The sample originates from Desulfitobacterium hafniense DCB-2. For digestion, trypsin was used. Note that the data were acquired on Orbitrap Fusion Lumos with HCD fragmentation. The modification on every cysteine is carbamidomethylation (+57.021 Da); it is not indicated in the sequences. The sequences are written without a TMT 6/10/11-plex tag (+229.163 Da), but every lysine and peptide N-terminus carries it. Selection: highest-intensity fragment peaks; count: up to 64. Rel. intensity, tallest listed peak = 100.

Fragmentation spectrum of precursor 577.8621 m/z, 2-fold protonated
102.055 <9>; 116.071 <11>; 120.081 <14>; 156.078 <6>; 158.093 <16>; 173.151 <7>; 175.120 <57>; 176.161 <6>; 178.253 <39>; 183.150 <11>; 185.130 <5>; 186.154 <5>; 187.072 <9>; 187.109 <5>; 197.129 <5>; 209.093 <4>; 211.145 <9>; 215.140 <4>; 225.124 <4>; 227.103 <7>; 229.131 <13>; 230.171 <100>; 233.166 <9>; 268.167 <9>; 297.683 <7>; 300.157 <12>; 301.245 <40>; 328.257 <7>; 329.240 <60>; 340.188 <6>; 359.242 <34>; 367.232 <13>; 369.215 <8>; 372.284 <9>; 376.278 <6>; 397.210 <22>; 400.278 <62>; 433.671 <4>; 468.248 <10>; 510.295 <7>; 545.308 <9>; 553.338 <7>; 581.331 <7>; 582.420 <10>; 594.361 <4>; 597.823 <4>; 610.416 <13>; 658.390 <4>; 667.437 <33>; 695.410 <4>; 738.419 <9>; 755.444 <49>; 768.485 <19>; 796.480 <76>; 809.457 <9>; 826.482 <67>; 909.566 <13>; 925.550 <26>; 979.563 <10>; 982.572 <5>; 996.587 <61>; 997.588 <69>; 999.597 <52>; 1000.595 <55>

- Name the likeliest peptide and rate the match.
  {"VAPLGEIAR": 0.99}

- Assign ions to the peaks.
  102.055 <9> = imm E; 116.071 <11> = ?; 120.081 <14> = ?; 156.078 <6> = ?; 158.093 <16> = y1-NH3+; 173.151 <7> = ?; 175.120 <57> = y1+; 176.161 <6> = ?; 178.253 <39> = ?; 183.150 <11> = int PL-CO; 185.130 <5> = int IA; 186.154 <5> = ?; 187.072 <9> = int GE; 187.109 <5> = ?; 197.129 <5> = ?; 209.093 <4> = ?; 211.145 <9> = int PL; 215.140 <4> = ?; 225.124 <4> = ?; 227.103 <7> = ?; 229.131 <13> = y2-NH3+; 230.171 <100> = whole tag; 233.166 <9> = ?; 268.167 <9> = int PLG; 297.683 <7> = ?; 300.157 <12> = int LGE; 301.245 <40> = a1+; 328.257 <7> = ?; 329.240 <60> = b1+; 340.188 <6> = ?; 359.242 <34> = y3+; 367.232 <13> = ?; 369.215 <8> = ?; 372.284 <9> = a2+; 376.278 <6> = ?; 397.210 <22> = int PLGE; 400.278 <62> = b2+; 433.671 <4> = ?; 468.248 <10> = ?; 510.295 <7> = int PLGEI; 545.308 <9> = y5+; 553.338 <7> = ?; 581.331 <7> = int PLGEIA; 582.420 <10> = a4+; 594.361 <4> = ?; 597.823 <4> = ?; 610.416 <13> = b4+; 658.390 <4> = y6+; 667.437 <33> = b5+; 695.410 <4> = ?; 738.419 <9> = y7-NH3+; 755.444 <49> = y7+; 768.485 <19> = a6+; 796.480 <76> = b6+; 809.457 <9> = y8-NH3+; 826.482 <67> = y8+; 909.566 <13> = b7+; 925.550 <26> = ?; 979.563 <10> = ?; 982.572 <5> = ?; 996.587 <61> = ?; 997.588 <69> = ?; 999.597 <52> = ?; 1000.595 <55> = ?

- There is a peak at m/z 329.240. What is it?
  The ion at m/z 329.240 is b1+, corresponding to the first residue (V), charge 1+.

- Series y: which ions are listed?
  y1, y3, y5, y6, y7 and y8.

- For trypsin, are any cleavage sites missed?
  No missed sites.